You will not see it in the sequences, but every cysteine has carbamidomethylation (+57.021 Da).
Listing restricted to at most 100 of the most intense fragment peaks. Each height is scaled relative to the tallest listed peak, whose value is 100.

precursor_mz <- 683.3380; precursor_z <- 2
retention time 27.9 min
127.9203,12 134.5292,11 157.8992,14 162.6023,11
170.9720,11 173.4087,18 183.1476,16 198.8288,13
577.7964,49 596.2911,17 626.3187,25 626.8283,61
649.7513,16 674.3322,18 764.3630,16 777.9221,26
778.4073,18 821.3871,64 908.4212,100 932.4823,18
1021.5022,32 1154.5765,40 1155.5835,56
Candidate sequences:
1) VGTSLSGSEMLER (0.90)
Precursor mass error: +0.6 ppm
Matched intensity: 37%
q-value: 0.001
Taxon: Ferrimicrobium acidiphilum
Termini: one end was not made by the enzyme
Annotated peaks: y8 908.4212; y7 821.3871; y9 1021.5022; precursor-H2O++ 674.3322; y11-H2O++ 596.2911; y6 764.3630

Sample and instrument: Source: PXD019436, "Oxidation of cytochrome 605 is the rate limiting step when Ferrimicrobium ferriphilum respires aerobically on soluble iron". The analysed material came from Ferrimicrobium acidiphilum DSM 19497. Experimental condition: strain: DSM 19497; material: cells. Protease for the digest: trypsin. Spectra from Orbitrap Fusion, fragmentation method HCD.